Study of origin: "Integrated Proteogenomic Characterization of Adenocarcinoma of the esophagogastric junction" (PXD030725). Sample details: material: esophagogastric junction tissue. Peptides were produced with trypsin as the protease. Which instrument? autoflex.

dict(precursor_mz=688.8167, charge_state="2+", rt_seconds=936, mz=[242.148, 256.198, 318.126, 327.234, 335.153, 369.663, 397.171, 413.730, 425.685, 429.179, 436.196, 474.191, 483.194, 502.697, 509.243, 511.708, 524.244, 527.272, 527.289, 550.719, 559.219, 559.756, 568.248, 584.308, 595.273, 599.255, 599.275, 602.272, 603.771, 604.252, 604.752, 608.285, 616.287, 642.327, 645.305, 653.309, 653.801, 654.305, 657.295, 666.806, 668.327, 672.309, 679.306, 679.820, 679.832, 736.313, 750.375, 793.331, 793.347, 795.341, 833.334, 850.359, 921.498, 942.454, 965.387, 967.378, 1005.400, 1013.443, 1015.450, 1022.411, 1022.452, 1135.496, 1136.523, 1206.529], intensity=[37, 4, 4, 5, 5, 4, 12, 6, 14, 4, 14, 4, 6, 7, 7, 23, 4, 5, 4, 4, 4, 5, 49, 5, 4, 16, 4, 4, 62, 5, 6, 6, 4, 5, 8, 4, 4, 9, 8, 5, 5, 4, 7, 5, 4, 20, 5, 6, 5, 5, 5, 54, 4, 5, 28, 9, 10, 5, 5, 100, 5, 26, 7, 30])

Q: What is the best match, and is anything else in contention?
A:
* AVALGDGGHYTC(+57.02)R, near certain, 99%

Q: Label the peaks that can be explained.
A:
ion	m/z
y2	335.15
y3	436.20
y4	599.26
y5	736.31
y6	793.35
y6++	397.17
y7	850.36
y7++	425.69
y8	965.39
y8++	483.19
y9	1022.41
y9++	511.71
y10	1135.50
y10++	568.25
y11	1206.53
y11++	603.77
y12++	653.31
b3	242.15
b6	527.29
b7	584.31
y2-NH3	318.13
y7-NH3	833.33
y8-H2O++	474.19
y9-NH3	1005.40
y9-H2O++	502.70
precursor-H2O++	679.82